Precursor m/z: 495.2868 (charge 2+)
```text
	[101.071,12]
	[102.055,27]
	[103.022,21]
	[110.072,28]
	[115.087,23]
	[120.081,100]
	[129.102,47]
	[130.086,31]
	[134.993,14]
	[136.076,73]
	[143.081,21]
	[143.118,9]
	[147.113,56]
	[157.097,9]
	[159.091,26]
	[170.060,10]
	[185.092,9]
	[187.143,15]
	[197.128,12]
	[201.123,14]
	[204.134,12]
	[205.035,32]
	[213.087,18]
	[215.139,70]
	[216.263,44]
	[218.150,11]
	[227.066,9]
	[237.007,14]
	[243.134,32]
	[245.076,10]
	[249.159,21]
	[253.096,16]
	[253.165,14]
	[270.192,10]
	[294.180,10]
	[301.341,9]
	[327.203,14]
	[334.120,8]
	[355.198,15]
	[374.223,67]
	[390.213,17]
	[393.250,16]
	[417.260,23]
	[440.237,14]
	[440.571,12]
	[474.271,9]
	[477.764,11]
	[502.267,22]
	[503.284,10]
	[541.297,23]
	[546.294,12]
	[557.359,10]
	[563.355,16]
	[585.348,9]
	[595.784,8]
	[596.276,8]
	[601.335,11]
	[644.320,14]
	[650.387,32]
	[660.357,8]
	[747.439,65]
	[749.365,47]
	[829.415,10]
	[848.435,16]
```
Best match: LEPSGIFVK, high, 99%
Calculated mass: 988.5593 Da
Mass error: -0.3 ppm
Bond coverage: 5 of 8
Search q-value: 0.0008
Taxon: Mus musculus
Order taken from the database: L1-E2, G5-I6, F7-V8
Ions assigned: 120.081 [imm F] | 215.139 [a2] | 374.223 [y7++] | 747.439 [y7] | 147.113 [y1] | 129.102 [y1-H2O] | 243.134 [b2] | 650.387 [y6] | 130.086 [y1-NH3] | 102.055 [imm E] | 502.267 [internal PSGIF] | 393.250 [y3] | 563.355 [y5] | 355.198 [internal PSGI] | 601.335 [internal PSGIFV]

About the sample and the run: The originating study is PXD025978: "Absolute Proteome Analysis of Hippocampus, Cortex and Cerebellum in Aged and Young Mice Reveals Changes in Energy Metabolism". Sample species: Mus musculus. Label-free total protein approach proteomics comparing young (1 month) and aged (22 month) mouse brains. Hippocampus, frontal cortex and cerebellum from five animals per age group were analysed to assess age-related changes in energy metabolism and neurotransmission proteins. Peptides were generated by digestion with trypsin. Spectra from Q Exactive HF, fragmentation method HCD.